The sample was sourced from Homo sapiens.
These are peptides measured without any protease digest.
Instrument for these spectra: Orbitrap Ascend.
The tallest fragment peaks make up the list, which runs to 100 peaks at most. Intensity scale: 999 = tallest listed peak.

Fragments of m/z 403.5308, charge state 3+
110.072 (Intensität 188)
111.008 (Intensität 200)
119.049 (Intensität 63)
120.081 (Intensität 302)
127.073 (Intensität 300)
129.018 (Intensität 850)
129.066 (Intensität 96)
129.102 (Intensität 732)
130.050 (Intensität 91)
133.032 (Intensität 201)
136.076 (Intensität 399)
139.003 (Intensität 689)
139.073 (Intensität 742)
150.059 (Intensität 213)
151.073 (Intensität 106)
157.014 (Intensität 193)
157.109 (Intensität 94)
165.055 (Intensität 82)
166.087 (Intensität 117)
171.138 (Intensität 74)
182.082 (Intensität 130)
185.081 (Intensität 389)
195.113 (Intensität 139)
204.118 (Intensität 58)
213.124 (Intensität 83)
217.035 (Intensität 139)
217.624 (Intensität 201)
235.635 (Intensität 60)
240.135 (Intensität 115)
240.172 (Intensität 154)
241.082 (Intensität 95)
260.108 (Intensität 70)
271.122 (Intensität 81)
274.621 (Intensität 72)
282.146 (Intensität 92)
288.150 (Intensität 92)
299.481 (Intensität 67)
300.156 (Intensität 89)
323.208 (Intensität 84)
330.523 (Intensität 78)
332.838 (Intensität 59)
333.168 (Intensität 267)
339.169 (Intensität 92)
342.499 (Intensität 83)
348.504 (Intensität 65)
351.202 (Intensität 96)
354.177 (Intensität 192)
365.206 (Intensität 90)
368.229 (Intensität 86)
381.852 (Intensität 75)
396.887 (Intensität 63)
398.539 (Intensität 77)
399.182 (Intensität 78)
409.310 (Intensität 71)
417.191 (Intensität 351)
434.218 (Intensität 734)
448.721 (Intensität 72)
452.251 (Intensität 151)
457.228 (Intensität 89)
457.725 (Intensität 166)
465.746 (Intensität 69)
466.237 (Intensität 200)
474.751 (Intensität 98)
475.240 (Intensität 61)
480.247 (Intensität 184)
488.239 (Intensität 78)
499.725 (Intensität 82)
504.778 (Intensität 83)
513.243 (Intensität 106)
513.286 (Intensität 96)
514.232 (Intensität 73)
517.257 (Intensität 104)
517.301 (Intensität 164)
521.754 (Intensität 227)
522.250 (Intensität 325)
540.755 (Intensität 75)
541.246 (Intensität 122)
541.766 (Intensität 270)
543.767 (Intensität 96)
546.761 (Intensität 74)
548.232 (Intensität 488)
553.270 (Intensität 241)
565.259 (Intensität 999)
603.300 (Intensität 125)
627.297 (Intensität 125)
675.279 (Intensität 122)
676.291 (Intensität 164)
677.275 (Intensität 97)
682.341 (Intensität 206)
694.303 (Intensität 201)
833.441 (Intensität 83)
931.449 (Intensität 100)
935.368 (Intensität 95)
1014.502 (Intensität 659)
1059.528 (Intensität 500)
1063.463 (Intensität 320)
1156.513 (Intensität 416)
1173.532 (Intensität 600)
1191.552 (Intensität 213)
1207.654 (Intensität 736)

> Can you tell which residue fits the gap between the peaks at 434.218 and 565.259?
A difference of 131.041 is observed; it matches methionine (M), residue mass 131.040.

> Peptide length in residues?
The peptide is 9 residues long.

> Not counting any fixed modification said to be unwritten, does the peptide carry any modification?
No, there is none to report.

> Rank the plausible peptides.
KKEEEMRQM - 99%

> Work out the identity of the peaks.
b2++ 129.102
y1+ 150.059
b2-NH3+ 240.172
y2-H2O+ 260.108
y4-NH3++ 274.621
b3-H2O+ 368.229
y3-NH3+ 417.191
y3+ 434.218
b7-H2O++ 457.228
b7-NH3++ 457.725
b7++ 466.237
b8-NH3++ 521.754
y4-NH3+ 548.232
y4+ 565.259
b5-NH3+ 627.297
y5-H2O+ 676.291
y5-NH3+ 677.275
y5+ 694.303
y7-NH3+ 935.368
b8+ 1059.528
y8-NH3+ 1063.463

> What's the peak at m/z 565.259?
The ion y4+ accounts for m/z 565.259: the last 4 residues (MRQM), charge 1+.

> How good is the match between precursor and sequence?
We calculate m/z 403.5303, so the error is +1.4 ppm.